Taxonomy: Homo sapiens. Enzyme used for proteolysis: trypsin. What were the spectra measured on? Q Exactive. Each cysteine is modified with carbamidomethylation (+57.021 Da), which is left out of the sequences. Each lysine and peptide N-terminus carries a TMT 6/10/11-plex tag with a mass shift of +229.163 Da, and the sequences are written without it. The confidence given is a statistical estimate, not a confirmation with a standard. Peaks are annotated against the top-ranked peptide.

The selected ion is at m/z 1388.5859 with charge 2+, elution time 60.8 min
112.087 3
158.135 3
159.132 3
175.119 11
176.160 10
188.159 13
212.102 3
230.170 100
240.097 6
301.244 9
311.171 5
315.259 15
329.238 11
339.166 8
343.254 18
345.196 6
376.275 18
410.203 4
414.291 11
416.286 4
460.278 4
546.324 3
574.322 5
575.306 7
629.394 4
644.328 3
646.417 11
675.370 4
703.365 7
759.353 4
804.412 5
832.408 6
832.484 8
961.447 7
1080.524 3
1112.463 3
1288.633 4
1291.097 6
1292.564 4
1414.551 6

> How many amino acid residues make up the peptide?
Its length is 19 residues.

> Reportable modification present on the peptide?
Reportable modification: yes; phosphorylation on S8 and phosphorylation on S10.

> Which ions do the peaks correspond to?
m/z 112.087: Imm-R-NH3
m/z 230.170: whole tag
m/z 315.259: a1
m/z 343.254: b1
m/z 376.275: y1
m/z 414.291: b2
m/z 546.324: a3
m/z 574.322: b3
m/z 629.394: y4-NH3
m/z 646.417: y4
m/z 675.370: a4
m/z 703.365: b4
m/z 804.412: a5
m/z 832.408: b5
m/z 832.484: y6
m/z 961.447: b6
m/z 1288.633: y10-H3PO4
m/z 1292.564: b9-H3PO4

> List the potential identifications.
IACEEEFS(+79.97)DS(+79.97)EEEGEGGRK
Assignment confidence: 90%